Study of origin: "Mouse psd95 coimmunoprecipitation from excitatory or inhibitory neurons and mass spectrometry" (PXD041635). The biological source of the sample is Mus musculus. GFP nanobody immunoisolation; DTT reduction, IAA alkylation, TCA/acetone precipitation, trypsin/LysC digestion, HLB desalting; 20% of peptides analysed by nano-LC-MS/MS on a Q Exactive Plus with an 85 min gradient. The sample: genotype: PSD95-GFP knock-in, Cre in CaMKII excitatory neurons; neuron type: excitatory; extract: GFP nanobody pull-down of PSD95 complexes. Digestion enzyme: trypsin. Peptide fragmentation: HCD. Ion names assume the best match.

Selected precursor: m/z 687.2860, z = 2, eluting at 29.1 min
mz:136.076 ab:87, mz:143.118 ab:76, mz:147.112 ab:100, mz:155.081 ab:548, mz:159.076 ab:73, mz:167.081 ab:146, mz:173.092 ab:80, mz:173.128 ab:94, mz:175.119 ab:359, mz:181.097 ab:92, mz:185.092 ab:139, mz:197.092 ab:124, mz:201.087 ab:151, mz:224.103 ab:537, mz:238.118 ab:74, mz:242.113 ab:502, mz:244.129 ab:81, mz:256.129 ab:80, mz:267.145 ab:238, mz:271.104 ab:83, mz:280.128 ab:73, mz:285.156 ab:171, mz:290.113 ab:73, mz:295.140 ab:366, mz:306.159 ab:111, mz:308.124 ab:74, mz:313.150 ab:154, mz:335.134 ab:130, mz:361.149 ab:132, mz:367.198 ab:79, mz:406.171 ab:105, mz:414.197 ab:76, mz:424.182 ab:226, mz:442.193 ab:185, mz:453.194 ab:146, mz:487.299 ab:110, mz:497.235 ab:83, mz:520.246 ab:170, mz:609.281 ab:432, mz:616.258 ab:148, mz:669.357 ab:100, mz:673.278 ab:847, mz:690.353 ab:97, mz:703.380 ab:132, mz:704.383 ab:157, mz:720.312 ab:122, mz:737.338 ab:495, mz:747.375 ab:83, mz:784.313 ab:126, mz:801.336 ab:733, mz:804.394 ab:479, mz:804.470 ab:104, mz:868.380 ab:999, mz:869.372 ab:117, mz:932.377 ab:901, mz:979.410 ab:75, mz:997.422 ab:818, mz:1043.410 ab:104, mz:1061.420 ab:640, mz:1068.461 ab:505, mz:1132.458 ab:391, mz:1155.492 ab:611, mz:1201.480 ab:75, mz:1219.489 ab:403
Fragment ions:
- 175.12: y1
- 306.16: y2
- 453.19: y3
- 616.26: y4
- 673.28: y5
- 801.34: y6
- 932.38: y7
- 1061.42: y8
- 1132.46: y9
- 1219.49: y10
- 155.08: b2
- 242.11: b3
- 313.15: b4
- 442.19: b5
- 609.28: y5-CH4SO
- 737.34: y6-CH4SO
- 784.31: y6-NH3
- 868.38: y7-CH4SO
- 997.42: y8-CH4SO
- 1043.41: y8-H2O
- 1068.46: y9-CH4SO
- 1155.49: y10-CH4SO
- 1201.48: y10-H2O
- 224.10: b3-H2O
- 295.14: b4-H2O
- 424.18: b5-H2O
- 285.16: a4
- 414.20: a5
- 159.08: internal SA
- 167.08: internal PS-H2O
- 173.09: internal AE-CO
- 185.09: internal PS
- 201.09: internal AE
- 238.12: internal PSA-H2O
- 256.13: internal PSA
- 136.08: imm Y
Call: GPSAEMQGYM(ox)MR
Posterior probability: 75%
Next best: GPSAEMQGYMM(ox)R (prob. 20%)
Protein: Ras/Rap GTPase-activating protein SynGAP (Syngap1, F6SEU4)
Protein positions: 750-761